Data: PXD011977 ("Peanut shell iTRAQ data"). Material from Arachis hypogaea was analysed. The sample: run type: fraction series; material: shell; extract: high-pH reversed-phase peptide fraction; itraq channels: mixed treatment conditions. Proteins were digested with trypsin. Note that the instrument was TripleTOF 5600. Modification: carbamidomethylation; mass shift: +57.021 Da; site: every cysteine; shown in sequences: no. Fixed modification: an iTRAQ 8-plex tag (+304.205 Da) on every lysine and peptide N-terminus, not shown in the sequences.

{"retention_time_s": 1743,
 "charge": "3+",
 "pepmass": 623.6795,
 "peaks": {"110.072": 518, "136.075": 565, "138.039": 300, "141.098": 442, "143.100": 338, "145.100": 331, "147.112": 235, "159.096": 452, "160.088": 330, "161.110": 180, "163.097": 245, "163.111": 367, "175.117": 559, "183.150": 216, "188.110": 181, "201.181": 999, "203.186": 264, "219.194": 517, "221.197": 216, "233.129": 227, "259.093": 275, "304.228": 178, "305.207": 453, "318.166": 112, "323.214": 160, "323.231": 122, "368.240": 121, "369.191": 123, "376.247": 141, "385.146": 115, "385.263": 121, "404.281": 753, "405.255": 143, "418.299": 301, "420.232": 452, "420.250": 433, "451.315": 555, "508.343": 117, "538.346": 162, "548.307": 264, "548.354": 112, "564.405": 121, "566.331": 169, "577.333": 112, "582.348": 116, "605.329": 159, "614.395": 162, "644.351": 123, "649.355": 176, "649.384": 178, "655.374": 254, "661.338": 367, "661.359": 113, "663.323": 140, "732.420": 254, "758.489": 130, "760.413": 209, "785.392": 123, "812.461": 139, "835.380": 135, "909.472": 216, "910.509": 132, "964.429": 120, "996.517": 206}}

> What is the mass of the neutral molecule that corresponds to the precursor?
Mass (neutral) 1868.017 Da, computed as (m/z − 1.00728) × 3.

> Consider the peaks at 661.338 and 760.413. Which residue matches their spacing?
Between the peaks lies a gap of 99.075, matching valine (V), for which the residue mass is 99.068.

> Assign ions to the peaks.
175.117: y1 +R
385.263: y3 +PL
548.307: y4 +Y
649.355: y5 +T
909.472: y7 +PY
996.517: y8 +S
420.232: b1 +D
661.338: b4 +PSG
760.413: b5 +V
136.075: imm. Y
305.207: cleaved tag

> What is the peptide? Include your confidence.
  DPSGVLSPYTYPLR (confidence 0.99)

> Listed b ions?
b1, b4 and b5.

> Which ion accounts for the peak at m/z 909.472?
m/z 909.472 is labelled y7, which refers to the last 7 residues (PYTYPLR), charge 1+.

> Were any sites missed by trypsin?
None were missed.

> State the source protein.
Putative cinnamyl alcohol dehydrogenase (Ahy_B09g099967, A0A444XVB0), residues 17 to 30 (not unique: other genes encoding it, 1).